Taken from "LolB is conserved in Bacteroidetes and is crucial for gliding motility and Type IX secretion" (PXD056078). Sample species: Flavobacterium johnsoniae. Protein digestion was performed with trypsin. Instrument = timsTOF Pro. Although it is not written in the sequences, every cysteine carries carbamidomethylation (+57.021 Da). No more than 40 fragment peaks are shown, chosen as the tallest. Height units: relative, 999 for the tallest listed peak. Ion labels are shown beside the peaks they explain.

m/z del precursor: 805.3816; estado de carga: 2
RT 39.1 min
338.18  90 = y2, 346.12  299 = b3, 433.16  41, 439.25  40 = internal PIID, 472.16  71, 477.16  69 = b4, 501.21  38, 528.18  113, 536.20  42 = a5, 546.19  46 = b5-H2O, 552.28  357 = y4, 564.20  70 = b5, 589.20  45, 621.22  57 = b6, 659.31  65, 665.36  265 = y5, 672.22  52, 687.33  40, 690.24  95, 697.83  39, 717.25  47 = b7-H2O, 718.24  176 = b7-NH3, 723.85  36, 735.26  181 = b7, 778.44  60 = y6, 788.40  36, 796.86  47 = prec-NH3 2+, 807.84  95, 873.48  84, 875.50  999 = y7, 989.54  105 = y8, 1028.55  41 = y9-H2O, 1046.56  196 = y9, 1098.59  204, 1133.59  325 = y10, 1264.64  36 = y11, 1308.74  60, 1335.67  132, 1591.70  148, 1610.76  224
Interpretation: TDEMSGNPIIDVYR - 0.99
PTMs: none; Elemental formula: C68H108N18O25S; Calculated mass: 1608.7454 Da; Intensity explained: 69%; Cleavages seen: 9 of 13; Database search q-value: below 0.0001; Species: Flavobacterium johnsoniae; Neutral mass: 1608.749 Da